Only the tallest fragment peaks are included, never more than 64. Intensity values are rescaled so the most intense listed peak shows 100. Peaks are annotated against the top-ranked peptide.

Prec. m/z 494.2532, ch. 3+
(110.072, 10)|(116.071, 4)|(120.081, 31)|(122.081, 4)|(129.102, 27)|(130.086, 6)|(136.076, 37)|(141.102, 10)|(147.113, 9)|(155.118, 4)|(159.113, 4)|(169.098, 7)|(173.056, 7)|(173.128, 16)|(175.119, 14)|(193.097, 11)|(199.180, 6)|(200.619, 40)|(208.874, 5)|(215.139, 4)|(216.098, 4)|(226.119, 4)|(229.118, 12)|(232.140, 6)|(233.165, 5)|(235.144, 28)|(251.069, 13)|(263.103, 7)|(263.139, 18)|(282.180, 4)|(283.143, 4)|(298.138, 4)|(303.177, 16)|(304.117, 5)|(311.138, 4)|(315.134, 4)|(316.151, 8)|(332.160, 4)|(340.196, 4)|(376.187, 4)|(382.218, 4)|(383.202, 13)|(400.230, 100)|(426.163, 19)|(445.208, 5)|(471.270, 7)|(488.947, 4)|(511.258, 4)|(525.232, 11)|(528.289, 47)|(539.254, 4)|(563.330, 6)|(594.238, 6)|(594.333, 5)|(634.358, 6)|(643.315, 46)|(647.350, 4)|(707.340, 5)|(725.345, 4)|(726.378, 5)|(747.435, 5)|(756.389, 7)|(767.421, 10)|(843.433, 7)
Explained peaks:
y1+ +R	175.119
y2+ +G	232.140
y3+ +A	303.177
y4+ +P	400.230
y4++	200.619
y5+ +A	471.270
y6+ +G	528.289
y7+ +D	643.315
y9+ +SI	843.433
b2+ +VY	263.139
b4+ +FD	525.232
b6+ +IS	725.345
y4-H2O+	382.218
y4-NH3+	383.202
y6-NH3+	511.258
b6-H2O+	707.340
a2+	235.144
int. AP-CO	141.102
int. AP	169.098
int. DG	173.056
int. GAP	226.119
int. DI	229.118
int. FD	263.103
int. YF-CO	283.143
int. DIS-H2O	298.138
int. YF	311.138
int. DIS	316.151
int. FDI	376.187
int. YFD	426.163
F immonium	120.081
Y immonium	136.076
Likeliest peptide: VYFDISIDGAPAGR, probability 0.99
Monoisotopic mass: 1479.7358 Da | Precursor mass error: +1.3 ppm | Matched intensity: 71% | Neutral mass: 1479.738 Da | Residues the ladder does not order: V1-Y2, F3-D4

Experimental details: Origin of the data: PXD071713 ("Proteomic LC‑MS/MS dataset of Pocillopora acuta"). Sampled organism(s): Pocillopora acuta. Sample conditions: material: whole larvae (pool of 10); time: planula larva. Digestion: trypsin. Acquired on Q Exactive HF with HCD.